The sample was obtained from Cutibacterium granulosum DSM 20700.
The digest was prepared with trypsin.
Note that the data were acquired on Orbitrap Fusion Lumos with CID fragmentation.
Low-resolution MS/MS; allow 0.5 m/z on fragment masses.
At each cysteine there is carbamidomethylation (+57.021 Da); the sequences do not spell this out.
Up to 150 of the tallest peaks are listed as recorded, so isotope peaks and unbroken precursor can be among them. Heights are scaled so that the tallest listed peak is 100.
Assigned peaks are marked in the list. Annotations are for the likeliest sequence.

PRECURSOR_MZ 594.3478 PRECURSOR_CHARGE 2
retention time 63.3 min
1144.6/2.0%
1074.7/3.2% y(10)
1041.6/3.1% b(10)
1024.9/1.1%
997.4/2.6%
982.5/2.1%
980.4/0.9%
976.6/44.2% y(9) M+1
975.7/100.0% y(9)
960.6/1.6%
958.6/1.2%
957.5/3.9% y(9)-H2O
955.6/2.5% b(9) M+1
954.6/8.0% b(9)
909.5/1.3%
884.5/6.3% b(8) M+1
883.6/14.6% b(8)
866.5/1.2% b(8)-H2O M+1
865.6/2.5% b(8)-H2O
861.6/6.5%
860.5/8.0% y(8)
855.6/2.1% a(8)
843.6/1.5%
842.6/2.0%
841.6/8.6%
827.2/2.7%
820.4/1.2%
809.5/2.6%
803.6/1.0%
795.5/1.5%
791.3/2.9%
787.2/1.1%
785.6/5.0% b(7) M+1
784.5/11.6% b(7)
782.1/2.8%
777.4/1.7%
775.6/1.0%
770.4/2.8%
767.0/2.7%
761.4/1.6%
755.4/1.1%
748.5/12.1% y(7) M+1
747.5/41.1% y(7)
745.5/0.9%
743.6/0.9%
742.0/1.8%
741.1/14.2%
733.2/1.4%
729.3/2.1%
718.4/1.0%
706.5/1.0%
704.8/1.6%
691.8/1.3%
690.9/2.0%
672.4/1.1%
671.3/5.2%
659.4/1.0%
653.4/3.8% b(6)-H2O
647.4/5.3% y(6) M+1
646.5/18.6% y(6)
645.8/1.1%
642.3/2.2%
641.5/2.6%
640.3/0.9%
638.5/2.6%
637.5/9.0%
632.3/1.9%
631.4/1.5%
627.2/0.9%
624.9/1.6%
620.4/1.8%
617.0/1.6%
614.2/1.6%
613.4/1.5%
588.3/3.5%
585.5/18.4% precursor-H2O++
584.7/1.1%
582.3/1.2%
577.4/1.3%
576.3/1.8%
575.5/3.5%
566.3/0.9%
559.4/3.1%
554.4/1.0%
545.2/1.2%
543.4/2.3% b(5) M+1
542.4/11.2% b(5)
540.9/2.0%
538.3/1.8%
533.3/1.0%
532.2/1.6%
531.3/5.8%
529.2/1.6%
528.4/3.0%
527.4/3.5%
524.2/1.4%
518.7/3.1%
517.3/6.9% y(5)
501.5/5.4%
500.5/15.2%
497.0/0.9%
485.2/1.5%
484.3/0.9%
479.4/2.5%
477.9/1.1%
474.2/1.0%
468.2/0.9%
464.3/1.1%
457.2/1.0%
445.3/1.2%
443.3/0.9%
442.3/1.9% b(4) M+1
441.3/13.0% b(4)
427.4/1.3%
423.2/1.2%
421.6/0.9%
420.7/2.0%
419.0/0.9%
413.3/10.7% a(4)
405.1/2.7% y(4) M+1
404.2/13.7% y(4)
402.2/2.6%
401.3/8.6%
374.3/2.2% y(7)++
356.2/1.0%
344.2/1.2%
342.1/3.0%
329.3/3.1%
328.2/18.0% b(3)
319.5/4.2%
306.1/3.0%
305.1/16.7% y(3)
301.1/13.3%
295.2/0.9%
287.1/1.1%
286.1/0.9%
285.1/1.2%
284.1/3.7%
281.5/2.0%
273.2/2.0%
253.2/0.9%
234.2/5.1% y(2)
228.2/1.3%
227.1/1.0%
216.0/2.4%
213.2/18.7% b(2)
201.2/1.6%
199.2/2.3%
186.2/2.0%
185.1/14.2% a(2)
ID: LVDLTELVASK - high, 99%
Modifications: none
Molecular formula: C53H94N12O18
Monoisotopic mass: 1186.6809 Da
Error: +0.1 ppm
Matched intensity: 63%
Bonds covered: 10 of 10
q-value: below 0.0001
Residues the ladder does not order: none